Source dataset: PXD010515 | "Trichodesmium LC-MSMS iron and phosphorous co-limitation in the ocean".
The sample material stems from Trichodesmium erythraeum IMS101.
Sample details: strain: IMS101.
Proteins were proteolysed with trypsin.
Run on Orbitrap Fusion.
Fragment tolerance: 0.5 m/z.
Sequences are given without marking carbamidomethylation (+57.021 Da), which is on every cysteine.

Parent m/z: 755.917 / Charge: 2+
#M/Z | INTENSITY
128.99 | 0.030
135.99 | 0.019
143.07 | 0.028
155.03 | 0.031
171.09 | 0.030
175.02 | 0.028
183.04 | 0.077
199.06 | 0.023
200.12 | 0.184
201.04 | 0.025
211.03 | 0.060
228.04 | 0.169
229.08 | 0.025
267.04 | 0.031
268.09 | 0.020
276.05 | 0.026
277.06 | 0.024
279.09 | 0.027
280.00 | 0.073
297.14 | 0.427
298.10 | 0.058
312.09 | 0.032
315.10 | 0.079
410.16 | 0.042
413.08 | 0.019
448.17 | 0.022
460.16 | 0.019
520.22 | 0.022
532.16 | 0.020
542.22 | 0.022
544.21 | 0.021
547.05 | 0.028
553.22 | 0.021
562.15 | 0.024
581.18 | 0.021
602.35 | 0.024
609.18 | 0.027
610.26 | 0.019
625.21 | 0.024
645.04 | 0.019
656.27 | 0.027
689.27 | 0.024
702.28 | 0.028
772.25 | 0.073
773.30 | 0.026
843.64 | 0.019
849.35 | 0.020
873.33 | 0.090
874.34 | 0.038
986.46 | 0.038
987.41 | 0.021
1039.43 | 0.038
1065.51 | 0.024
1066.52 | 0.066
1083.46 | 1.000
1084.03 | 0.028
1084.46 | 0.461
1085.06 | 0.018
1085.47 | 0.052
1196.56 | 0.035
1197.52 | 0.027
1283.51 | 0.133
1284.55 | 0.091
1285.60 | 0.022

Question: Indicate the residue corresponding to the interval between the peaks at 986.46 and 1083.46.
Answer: The gap is 97.00, which matches proline (P), residue mass 97.05.

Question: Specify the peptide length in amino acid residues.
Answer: Residue count: 13.

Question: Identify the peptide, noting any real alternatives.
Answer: NLSIPLTYSVFTR
Certainty: 99%

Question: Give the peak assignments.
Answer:
- 175.02: y1 +R
- 276.05: y2 +T
- 609.18: y5 +SVF
- 772.25: y6 +Y
- 873.33: y7 +T
- 986.46: y8 +L
- 1083.46: y9 +P
- 542.22: y9²⁺
- 1196.56: y10 +I
- 1283.51: y11 +S
- 228.04: b2 +NL
- 315.10: b3 +S
- 1065.51: y9-H2O
- 1066.52: y9-NH3
- 211.03: b2-NH3
- 297.14: b3-H2O
- 410.16: b4-H2O
- 200.12: a2
- 135.99: Y immonium
- 773.30: y6 M+1
- 874.34: y7 M+1
- 987.41: y8 M+1
- 1197.52: y10 M+1
- 1284.55: y11 M+1

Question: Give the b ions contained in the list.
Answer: b2 and b3.